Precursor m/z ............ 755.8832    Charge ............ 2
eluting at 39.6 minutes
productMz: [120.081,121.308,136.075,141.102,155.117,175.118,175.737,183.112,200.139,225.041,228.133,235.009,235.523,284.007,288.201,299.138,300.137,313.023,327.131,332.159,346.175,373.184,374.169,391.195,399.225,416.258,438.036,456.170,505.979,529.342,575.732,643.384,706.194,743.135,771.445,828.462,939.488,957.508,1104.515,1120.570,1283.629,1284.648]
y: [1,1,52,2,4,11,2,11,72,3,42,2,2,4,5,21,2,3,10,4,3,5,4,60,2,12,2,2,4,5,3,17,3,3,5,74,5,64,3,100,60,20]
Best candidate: NLYYEGQNLQLR (very strong, 99%)
Formula: C67H103N19O21; Backbone bonds with an ion: 10 of 11; Protein: Ras association domain-containing protein 2 (RASSF2, P50749); Neutral mass: 1509.752 Da; Stretches of unproven order: N1-L2
Peak labels:
y9	1120.570
y7	828.462
a2	200.139
y8	957.508
b3	391.195
y10	1283.629
Y immonium	136.075
b2	228.133
internal-YY-CO	299.138
y5	643.384
y3	416.258
y1	175.118
internal-YY	327.131
b3-H2O	373.184
y6	771.445
y8-H2O	939.488
y4	529.342
y2	288.201
b3-NH3	374.169

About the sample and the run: The sample was obtained from Homo sapiens. Fragmentation by HCD.